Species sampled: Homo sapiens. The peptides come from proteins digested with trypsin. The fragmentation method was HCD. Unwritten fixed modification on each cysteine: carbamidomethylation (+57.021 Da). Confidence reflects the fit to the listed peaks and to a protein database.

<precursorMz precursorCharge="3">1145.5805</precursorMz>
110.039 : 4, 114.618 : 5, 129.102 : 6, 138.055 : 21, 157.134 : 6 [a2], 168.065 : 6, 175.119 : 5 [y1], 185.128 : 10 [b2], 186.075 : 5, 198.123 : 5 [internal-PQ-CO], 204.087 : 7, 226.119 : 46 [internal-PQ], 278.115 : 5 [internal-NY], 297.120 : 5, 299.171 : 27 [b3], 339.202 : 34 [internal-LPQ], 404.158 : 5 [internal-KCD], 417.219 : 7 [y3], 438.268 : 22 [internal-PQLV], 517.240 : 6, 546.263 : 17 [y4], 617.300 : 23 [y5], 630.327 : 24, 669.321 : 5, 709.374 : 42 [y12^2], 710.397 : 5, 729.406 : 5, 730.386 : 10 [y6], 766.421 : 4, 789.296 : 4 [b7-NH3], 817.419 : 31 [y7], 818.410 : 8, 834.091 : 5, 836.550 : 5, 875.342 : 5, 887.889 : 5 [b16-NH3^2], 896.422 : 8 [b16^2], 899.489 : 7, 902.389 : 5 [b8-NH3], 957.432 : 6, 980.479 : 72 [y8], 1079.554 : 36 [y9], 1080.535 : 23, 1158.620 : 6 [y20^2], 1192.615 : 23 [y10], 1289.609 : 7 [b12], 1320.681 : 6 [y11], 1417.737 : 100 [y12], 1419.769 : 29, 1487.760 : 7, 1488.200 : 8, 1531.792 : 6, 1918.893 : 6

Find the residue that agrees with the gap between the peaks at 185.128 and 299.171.
Delta = 114.043; match: asparagine (N) (residue mass 114.043).

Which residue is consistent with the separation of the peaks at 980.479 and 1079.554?
The spacing of 99.075 matches valine (V), whose residue mass is 99.068.

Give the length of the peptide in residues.
Its length is 30 residues.

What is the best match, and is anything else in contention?
LANYNDDLAEAVVKCDILPQLVYSLAEQNR (prob. 99%)

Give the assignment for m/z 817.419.
m/z: 817.419 | Ion: y7 | Description: the last 7 residues (SLAEQNR), charge 1+

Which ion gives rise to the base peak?
That peak, m/z 1417.737, is y12: the last 12 residues (PQLVYSLAEQNR), charge 1+.

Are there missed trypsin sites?
No cut occurred after K14, so the count is 1.

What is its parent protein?
Sperm-associated antigen 6 (SPAG6, O75602), residues 68 to 97.